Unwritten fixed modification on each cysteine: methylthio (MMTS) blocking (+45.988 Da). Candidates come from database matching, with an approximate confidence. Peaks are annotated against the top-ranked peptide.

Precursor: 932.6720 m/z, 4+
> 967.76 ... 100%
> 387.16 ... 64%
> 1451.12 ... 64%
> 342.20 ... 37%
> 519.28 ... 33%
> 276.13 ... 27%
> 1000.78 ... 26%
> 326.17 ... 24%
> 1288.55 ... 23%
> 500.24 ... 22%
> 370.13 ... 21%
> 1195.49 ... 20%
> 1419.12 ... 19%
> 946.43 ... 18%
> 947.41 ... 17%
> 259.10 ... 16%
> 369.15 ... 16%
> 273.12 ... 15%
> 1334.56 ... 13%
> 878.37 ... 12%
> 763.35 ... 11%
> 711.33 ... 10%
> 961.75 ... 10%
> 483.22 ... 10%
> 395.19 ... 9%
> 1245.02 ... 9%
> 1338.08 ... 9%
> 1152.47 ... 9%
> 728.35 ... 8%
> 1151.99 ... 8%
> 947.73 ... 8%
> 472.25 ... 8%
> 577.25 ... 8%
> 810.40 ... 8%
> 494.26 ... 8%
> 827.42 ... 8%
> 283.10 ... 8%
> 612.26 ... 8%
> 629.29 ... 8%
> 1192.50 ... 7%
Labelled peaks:
y5 519.28
y7 +ED 763.35
y8 +D 878.37
y10++ +M[+15.9949]K 577.25
y21++ 1151.99
y22++ +S 1195.49
y23++ +V 1245.02
y24++ +S 1288.55
y25++ +V 1338.08
y27++ +PE 1451.12
y27+++ 967.76
y28+++ +V 1000.78
b3 +NSG 259.10
b4 +Q 387.16
b5 +I 500.24
b6 +E 629.29
b7 +V 728.35
b8 +V 827.42
y27-CH4SO++ 1419.12
b4-H2O 369.15
b4-NH3 370.13
b5-NH3 483.22
b6-NH3 612.26
b7-NH3 711.33
b8-NH3 810.40
a5 472.25
int. SGQ 273.12
int. VPE 326.17
int. IEV 342.20
Suggested sequence: NSGQIEVVPEVSVSSSHSSVSSCLEM[+15.9949]KDEDGLDSK
Assignment confidence: strong
Modified residues: oxidation on M26; Calculated mass: 3726.6547 Da; Matched intensity: 82%; Backbone bonds with an ion: 15 of 34; Protein match: PHD finger protein 3 (PHF3, Q92576); Organism: Homo sapiens; Neutral mass: 3726.659 Da; Residues the ladder does not order: N1-G3, P9-E10, S15-E25, M26-K27, E29-D30, G31-K35

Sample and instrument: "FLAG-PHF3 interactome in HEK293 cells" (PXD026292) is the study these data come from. The sample under study is from Homo sapiens. Recorded for this sample: strain: HEK293T; material: cells (anti-FLAG immunoprecipitate); time: 48 h after transfection. Proteolytic enzyme: trypsin. Spectra from Q Exactive, fragmentation method HCD.